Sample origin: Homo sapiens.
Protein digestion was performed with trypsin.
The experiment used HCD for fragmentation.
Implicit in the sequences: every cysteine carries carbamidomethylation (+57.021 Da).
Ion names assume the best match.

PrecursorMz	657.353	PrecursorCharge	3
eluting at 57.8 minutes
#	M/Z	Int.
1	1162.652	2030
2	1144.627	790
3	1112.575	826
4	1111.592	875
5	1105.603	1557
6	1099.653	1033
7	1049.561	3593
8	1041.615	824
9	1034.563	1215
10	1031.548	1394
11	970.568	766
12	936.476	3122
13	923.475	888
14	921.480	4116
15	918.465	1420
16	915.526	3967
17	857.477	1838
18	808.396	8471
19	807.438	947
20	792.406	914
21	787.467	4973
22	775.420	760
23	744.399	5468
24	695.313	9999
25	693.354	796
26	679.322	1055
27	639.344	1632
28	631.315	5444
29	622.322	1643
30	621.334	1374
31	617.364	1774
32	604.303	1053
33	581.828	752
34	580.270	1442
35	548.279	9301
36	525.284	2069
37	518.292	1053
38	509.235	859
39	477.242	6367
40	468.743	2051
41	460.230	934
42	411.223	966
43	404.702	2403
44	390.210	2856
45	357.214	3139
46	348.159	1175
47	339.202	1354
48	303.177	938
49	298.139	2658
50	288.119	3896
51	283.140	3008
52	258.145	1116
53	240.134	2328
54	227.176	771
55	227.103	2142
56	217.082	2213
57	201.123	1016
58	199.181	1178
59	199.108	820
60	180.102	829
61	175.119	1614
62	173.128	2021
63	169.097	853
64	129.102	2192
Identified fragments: y6+ = 695.313, y5+ = 548.279, y7+ = 808.396, y4+ = 477.242, y7-CH4SO+ = 744.399, y6-CH4SO+ = 631.315, y8+ = 921.480, b10+ = 1049.561, b3+ = 357.214, b9+ = 936.476, internal-PAN = 283.140, y3+ = 390.210, internal-PEA = 298.139, y7++ = 404.702, b2-H2O+ = 240.134, internal-PE = 227.103, b10++ = 525.284, b9++ = 468.743, b11+ = 1162.652, b6-NH3+ = 622.322, b6+ = 639.344, y1+ = 175.119, y10+ = 1105.603, internal-PANPEA = 580.270, b9-H2O+ = 918.465, b10-H2O+ = 1031.548, b6-H2O+ = 621.334, b3-H2O+ = 339.202, y9+ = 1034.563, internal-LL-CO = 199.181, y6++ = 348.159, b2+ = 258.145, internal-PEAL = 411.223, y2+ = 303.177, b9-NH3++ = 460.230, internal-PANPE = 509.235, internal-PA = 169.097, internal-PE-CO = 199.108, b11-H2O+ = 1144.627, internal-LL = 227.176, y9-CH4SO+ = 970.568, b11++ = 581.828
First choice: EKVPANPEALLLM(ox)ASSQR - 99%
Theoretical neutral mass: 1969.0303 Da; Backbone bonds with an ion: 13 of 17; Protein: Rho GTPase-activating protein 22 (ARHGAP22, Q7Z5H3); Taxon: Homo sapiens; Residues the ladder does not order: E1-K2, P4-N6, P7-E8